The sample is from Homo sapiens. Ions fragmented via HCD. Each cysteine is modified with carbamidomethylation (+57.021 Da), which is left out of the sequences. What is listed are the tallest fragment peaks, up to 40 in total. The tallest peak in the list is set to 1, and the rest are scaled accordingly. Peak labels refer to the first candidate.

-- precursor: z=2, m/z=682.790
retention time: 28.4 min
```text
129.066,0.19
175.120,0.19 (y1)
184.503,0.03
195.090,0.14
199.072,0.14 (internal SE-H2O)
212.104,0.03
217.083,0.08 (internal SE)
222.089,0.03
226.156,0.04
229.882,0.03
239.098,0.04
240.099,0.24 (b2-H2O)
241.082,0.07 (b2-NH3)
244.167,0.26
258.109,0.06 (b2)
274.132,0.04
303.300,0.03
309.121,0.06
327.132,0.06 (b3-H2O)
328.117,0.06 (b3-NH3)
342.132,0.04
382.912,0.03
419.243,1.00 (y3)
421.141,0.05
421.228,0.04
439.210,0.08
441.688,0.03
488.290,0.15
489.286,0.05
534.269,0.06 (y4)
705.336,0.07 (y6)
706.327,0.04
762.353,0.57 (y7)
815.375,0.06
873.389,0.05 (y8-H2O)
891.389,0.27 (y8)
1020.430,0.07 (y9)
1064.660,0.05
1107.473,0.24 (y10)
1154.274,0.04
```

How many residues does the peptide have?
A total of 12 residues.

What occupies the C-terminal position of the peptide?
Arginine, R.

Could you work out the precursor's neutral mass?
Neutral mass = 2 × (m/z − 1.00728) = 1363.565 Da.

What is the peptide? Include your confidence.
EQSEEGGNDPFR
Chance of being right: 99%

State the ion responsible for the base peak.
The identity of the m/z 419.243 peak is y3: the last 3 residues (PFR), charge 1+.